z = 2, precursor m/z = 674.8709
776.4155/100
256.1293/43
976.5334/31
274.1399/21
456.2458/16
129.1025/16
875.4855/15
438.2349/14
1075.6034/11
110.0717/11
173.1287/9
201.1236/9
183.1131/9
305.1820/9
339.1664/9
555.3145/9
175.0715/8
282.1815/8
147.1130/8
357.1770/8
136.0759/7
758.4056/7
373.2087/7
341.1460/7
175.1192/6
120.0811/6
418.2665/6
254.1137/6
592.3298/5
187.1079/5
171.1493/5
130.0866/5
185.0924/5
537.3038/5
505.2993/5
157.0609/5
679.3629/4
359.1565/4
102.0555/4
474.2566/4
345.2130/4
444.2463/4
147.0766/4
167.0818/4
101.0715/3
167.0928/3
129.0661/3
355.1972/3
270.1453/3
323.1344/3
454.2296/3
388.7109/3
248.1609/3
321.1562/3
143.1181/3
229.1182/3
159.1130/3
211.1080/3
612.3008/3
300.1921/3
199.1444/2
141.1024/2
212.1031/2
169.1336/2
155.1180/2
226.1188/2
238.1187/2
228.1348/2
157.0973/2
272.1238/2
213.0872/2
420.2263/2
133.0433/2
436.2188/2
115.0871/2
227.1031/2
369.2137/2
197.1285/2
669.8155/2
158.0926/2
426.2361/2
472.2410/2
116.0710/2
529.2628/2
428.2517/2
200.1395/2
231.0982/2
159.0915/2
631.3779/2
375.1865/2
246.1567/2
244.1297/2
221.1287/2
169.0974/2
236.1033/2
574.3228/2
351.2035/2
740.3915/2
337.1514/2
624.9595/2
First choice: SSVVTVPSSSLGTK (high)
Molecular formula: C57H101N15O22
Precursor error: +2.0 ppm
Share of listed intensity explained: 72%
From protein: Immunoglobulin heavy constant gamma 4 (IGHG4, P01861)
Protein positions: 66-79
Protein's organism: Homo sapiens
Measured neutral mass: 1347.727 Da
Order taken from the database: none
What each peak is:
m/z 776.4155: y8+
m/z 256.1293: b3-H2O+
m/z 976.5334: y10+
m/z 274.1399: b3+
m/z 456.2458: b5-H2O+
m/z 129.1025: y1-H2O+
m/z 875.4855: y9+
m/z 1075.6034: y11+
m/z 173.1287: int VT-CO
m/z 201.1236: int VT
m/z 183.1131: int VT-H2O
m/z 305.1820: y3+
m/z 555.3145: b6-H2O+
m/z 175.0715: b2+
m/z 282.1815: int VVT-H2O
m/z 147.1130: y1+
m/z 758.4056: y8-H2O+
m/z 373.2087: b4+
m/z 418.2665: y4+
m/z 254.1137: int PSS-H2O
m/z 592.3298: y6+
m/z 187.1079: int SV
m/z 171.1493: int VV-CO
m/z 130.0866: y1-NH3+
m/z 185.0924: int PS
m/z 505.2993: y5+
m/z 157.0609: b2-H2O+
m/z 679.3629: y7+
m/z 359.1565: int PSSS
m/z 474.2566: b5+
m/z 345.2130: a4+
m/z 147.0766: a2+
m/z 167.0818: int PS-H2O
m/z 355.1972: b4-H2O+
m/z 388.7109: y8++
m/z 248.1609: y2+
m/z 159.1130: int SV-CO
m/z 300.1921: int VVT
m/z 199.1444: int VV
m/z 169.1336: int VP-CO
m/z 157.0973: int PS-CO
m/z 272.1238: int PSS
m/z 197.1285: int VP
m/z 472.2410: int PSSSL
m/z 529.2628: int PSSSLG
m/z 375.1865: int SSSL
m/z 169.0974: int SV-H2O
m/z 574.3228: y6-H2O+

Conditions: Organism(s): Homo sapiens. The experiment used HCD for fragmentation.